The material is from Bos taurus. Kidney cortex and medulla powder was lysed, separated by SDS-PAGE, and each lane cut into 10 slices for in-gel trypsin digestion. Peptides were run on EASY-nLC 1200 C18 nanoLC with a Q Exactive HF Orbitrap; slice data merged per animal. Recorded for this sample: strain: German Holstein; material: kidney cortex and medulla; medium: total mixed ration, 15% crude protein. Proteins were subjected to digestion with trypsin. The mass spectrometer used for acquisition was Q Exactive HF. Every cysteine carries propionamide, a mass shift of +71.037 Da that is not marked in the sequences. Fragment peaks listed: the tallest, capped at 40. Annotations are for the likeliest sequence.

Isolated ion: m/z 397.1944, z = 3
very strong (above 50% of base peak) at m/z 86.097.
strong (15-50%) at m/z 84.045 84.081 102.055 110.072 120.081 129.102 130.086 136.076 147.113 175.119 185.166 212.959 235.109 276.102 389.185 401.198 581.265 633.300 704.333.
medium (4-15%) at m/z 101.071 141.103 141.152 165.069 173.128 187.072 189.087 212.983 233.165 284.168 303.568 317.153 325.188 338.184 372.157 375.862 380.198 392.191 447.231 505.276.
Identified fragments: imm. L/I 86.097, y(1) 147.113, y(1)-H2O 129.102, y(7)++ 401.198, imm. K-NH3 84.081, imm. E-H2O 84.045, b(3) 389.185, imm. E 102.055, imm. H 110.072, imm. Y 136.076, y(5) 633.300, y(1)-NH3 130.086, y(6) 704.333, b(2) 276.102, imm. Q 101.071, y(7)-H2O++ 392.191, y(3) 447.231, b(3)-CH4SO 325.188, precursor-CH4SO+++ 375.862, int GE 187.072, b(3)-NH3 372.157, y(5)++ 317.153, y(2) 284.168
Peptide call: M(ox)QLPAGEYHK
Certainty: firm
Modified residues: oxidation on M1
Formula: C52H80N14O16S
Matched intensity: 70%
Cleavages seen: 7 of 9
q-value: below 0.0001
From protein: Vitamin K-dependent gamma-carboxylase (GGCX, Q07175)
Protein positions: 579-588
Taxon: Bos taurus